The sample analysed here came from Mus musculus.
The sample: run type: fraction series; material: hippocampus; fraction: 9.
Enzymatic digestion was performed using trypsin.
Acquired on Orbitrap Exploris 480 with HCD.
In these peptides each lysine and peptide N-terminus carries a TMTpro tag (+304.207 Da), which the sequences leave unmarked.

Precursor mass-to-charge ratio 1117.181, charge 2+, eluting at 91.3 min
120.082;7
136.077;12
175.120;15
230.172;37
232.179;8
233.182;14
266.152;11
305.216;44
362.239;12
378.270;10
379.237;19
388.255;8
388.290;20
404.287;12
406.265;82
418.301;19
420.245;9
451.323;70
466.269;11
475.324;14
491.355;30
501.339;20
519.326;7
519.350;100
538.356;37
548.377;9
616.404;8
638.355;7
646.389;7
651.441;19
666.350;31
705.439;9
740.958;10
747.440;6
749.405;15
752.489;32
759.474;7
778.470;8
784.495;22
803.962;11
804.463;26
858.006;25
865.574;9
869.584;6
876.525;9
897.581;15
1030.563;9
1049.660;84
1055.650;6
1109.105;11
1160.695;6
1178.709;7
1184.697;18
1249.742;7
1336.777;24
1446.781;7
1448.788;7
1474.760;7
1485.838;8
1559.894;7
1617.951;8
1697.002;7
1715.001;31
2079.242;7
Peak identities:
y1 451.323
y2 538.356
y3 651.441
y4 752.489
y5 865.574
y7 1049.660
y8 1178.709
y9 1249.742
y10 1336.777
y13 1617.951
y14 1715.001
y14 2+ 858.006
b1 406.265
b2 519.350
b3 616.404
b5 784.495
b6 897.581
b8 1055.650
b9 1184.697
y8-H2O 1160.695
y14-H2O 1697.002
b2-H2O 501.339
a1 378.270
a2 491.355
a6 869.584
PPA internal 266.152
LPPA internal 379.237
PPAIS internal 466.269
whole tag 305.216
Candidates: {"TLPPAISAEPSITLSK": "99%"}
PTMs: only the fixed ones; Molecular formula: C89[13C]14H175N19[15N]4O30; Matched intensity: 65%; Cleavages seen: 13 of 15; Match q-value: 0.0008; Protein match: Protein LYRIC (Mtdh, Q80WJ7); Location: 508-523; Taxon: Mus musculus; Neutral mass: 2232.347 Da